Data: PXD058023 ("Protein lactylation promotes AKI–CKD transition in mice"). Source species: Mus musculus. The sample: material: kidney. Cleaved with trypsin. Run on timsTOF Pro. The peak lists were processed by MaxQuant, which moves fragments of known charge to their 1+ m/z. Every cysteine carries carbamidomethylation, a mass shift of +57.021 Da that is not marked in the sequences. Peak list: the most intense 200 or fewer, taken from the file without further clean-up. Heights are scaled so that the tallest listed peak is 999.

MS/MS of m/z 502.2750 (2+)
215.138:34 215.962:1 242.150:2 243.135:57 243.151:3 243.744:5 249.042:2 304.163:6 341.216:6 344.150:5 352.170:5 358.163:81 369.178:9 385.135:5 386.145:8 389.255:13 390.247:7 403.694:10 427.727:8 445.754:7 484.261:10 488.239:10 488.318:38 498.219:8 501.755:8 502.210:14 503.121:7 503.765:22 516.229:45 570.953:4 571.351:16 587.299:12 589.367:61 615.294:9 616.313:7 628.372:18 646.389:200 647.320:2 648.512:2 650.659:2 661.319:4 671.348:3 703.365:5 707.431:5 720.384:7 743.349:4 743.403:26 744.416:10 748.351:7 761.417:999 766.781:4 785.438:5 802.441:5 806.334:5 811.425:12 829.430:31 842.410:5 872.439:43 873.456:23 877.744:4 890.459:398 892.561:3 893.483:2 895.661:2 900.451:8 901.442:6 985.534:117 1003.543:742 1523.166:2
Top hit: IEDGTVK[+86.0368]R
Confidence in the match: highly likely
Error: +0.9 ppm | Bond coverage: 7 of 7 | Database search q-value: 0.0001
Fragment assignments: 215.14 is a2; 243.14 is b2; 358.16 is b3; 389.26 is y2; 488.24 is a5; 488.32 is y3; 498.22 is b5-18; 516.23 is b5; 571.35 is y4-18; 589.37 is y4; 615.29 is b6; 628.37 is y5-18; 646.39 is y5; 743.40 is y6-18; 761.42 is y6; 811.43 is b7-18; 829.43 is b7; 872.44 is y7-18; 890.46 is y7; 1003.54 is parent